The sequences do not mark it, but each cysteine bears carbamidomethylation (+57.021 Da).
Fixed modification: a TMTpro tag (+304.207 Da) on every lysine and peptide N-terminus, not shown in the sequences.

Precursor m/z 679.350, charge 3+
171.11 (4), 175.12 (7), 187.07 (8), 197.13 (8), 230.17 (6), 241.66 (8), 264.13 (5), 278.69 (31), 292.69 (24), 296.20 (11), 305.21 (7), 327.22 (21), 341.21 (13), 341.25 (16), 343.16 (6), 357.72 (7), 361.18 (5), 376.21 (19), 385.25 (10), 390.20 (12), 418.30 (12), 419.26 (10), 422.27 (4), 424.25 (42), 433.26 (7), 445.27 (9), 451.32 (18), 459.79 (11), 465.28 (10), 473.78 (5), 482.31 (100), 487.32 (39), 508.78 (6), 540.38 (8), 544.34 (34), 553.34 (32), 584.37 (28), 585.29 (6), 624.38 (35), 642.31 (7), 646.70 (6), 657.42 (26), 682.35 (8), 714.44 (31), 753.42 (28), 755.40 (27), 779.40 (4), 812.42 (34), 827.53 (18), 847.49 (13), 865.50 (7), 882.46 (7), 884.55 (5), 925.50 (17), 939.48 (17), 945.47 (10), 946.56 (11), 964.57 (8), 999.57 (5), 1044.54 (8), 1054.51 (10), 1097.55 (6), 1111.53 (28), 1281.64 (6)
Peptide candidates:
#1 AS[Phospho]VLGLGDGEEAAPPLR, 0.98
PTMs: phosphorylation on S2 | Bonds covered: 13 of 16 | Neutral mass: 2035.028 Da | Order not fixed by the main ion series: A1-V3, P15-L16
Peak labels:
mz,ion
171.11,internal LG
175.12,y1
187.07,internal GE
241.66,y4 2+
305.21,intact tag
341.21,internal LGLG
343.16,internal GLGD
385.25,y3
445.27,b2-H3PO4
465.28,y4-NH3
482.31,y4
544.34,b3-H3PO4
553.34,y5
624.38,y6
642.31,b3
657.42,b4-H3PO4
714.44,b5-H3PO4
753.42,y7
755.40,b4
812.42,b5
827.53,b6-H3PO4
882.46,y8
884.55,b7-H3PO4
925.50,b6
939.48,y9
999.57,b8-H3PO4
1054.51,y10
1097.55,b8
1111.53,y11
1281.64,y13

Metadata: Sample conditions: fraction: 6. The digesting enzyme was trypsin. Peptides were fragmented with HCD.